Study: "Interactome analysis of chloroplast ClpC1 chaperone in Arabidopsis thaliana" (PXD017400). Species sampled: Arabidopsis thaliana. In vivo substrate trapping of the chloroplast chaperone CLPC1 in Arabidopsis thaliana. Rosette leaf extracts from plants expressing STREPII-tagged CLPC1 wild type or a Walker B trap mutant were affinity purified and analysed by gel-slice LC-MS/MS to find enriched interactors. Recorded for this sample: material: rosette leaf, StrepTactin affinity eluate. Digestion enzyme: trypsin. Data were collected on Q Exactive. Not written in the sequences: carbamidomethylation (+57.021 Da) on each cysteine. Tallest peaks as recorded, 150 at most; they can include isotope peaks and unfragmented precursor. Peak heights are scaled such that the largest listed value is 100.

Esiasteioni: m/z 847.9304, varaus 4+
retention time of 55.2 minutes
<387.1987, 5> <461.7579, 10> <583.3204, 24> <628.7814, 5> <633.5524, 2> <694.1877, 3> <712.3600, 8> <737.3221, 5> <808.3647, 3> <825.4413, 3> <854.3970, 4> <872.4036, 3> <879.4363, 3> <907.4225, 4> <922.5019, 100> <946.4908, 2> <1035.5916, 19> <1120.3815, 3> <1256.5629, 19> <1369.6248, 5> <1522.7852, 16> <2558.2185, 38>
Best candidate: YM[Oxidation]SPIEAVEYGLIDGVIDGDSIIPLEPVPDR
Reliability: probable
PTMs: oxidation on M2
Matched intensity: 79%
Bond coverage: 12 of 30
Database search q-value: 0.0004
Precursor neutral mass: 3387.692 Da
Residues the ladder does not order: Y1-E6, E9-G11, I13-I17, D18-I22, P27-V28, P29-R31
Explained peaks: 387.1987: y3, 461.7579: y8^2, 583.3204: y5, 712.3600: y6, 737.3221: b6, 808.3647: b7, 825.4413: y7, 879.4363: a8, 907.4225: b8, 922.5019: y8, 1035.5916: y9, 1256.5629: b11, 1369.6248: b12, 1522.7852: y14